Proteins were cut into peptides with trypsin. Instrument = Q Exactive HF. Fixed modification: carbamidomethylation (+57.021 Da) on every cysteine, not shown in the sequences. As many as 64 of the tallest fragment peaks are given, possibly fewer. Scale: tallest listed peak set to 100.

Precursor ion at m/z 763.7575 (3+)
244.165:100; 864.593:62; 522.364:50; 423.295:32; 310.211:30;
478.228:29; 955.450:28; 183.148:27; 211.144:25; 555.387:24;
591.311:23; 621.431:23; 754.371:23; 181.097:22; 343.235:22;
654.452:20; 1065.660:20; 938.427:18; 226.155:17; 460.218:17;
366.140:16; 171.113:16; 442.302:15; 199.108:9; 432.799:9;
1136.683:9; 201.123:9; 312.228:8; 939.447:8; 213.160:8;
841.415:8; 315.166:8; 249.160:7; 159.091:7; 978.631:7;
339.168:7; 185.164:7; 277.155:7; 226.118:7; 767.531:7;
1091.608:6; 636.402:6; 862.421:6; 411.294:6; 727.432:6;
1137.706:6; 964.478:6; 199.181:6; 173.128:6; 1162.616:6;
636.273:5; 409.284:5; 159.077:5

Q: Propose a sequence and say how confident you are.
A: AN[Deamidated]KYLYSNPTASNPLVLVVPK
Match probability: 0.95

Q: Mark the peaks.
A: a2 159.077; internal-PT-CO 171.113; internal-PT-H2O 181.097; internal-PL-CO 183.148; internal-LV-CO 185.164; internal-PT 199.108; internal-PL 211.144; internal-LV 213.160; y2-H2O 226.155; y2 244.165; internal-YL-CO 249.160; internal-YL 277.155; internal-PLV 310.211; internal-VLV 312.228; b3 315.166; y3 343.235; internal-VLVV 411.294; internal-PLVL 423.295; y8 2+ 432.799; y4 442.302; b4-H2O 460.218; b4 478.228; internal-PLVLV 522.364; y5 555.387; b5 591.311; internal-PLVLVV 621.431; y6 654.452; b6 754.371; y7 767.531; b7 841.415; y8 864.593; b8-NH3 938.427; b8 955.450; y9 978.631; y10 1065.660

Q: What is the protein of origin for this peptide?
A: Amino acid ABC transporter substrate-binding protein (IGS65_008915, A0AAX1K2E1), residues 104 to 124 (shared; other genes: 1).

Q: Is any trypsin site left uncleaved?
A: Yes, 1; the enzyme did not cut after K3.

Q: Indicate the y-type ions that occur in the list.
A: y2, y3, y4, y5, y6, y7, y8, y9 and y10.

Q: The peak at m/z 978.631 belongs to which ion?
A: The ion observed at m/z 978.631 is y9. It represents the last 9 residues (NPLVLVVPK), charge 1+.